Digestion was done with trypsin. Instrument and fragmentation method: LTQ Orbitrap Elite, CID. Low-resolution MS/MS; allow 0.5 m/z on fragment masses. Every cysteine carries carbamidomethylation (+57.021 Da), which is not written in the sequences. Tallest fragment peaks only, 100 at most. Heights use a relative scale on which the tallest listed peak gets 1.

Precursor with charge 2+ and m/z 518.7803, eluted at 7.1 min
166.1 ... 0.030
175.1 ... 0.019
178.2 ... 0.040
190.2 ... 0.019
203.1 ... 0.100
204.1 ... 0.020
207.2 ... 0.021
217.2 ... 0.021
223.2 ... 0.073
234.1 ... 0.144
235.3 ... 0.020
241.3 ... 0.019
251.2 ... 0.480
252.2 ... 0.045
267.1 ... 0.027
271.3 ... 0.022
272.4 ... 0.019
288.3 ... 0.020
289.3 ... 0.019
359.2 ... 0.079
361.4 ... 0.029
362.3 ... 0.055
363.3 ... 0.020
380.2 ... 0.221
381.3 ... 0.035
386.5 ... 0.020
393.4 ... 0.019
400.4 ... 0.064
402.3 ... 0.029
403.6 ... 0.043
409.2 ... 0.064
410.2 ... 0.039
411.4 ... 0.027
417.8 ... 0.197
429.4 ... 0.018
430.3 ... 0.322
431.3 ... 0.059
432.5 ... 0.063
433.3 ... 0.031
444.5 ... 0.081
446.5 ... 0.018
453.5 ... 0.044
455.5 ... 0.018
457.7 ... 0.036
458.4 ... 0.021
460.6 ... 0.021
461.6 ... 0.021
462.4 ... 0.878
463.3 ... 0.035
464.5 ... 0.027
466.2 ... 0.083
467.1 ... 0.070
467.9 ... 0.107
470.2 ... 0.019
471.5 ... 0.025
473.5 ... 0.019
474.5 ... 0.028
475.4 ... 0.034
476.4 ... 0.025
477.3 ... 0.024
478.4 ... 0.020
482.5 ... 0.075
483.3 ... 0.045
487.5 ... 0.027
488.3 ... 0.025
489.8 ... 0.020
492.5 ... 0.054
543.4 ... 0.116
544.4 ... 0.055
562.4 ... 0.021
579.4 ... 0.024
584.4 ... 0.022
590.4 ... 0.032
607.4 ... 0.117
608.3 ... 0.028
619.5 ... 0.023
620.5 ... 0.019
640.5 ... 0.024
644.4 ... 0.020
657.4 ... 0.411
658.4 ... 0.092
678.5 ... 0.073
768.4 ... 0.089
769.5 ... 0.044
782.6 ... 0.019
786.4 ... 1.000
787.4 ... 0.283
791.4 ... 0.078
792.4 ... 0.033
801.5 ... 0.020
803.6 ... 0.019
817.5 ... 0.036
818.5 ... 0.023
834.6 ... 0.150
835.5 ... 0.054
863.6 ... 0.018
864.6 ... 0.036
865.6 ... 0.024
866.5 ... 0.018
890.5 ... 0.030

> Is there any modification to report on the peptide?
No modifications to list.

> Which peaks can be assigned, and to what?
203.1 y2; 223.2 a2; 234.1 b2-NH3; 251.2 b2; 359.2 y3; 362.3 b3-H2O; 380.2 b3; 381.3 b3 M+1; 417.8 b7++; 430.3 y4; 431.3 y4 M+1; 462.4 y8++; 466.2 a4 or b8++; 543.4 y5; 544.4 y5 M+1; 590.4 b5-NH3; 607.4 b5; 608.3 b5 M+1; 657.4 y6; 658.4 y6 M+1; 678.5 b6; 768.4 y7-H2O; 786.4 y7; 787.4 y7 M+1; 817.5 b7-NH3; 818.5 b7-NH3 M+1; 834.6 b7; 835.5 b7 M+1

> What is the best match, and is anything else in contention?
LHENIARPS [very strong]

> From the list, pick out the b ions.
b2, b3, b5, b6 and b7.

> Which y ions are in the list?
y2, y3, y4, y5, y6, y7 and y8.

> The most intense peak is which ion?
Ion y7 is the peak at m/z 786.4: the last 7 residues (ENIARPS), charge 1+.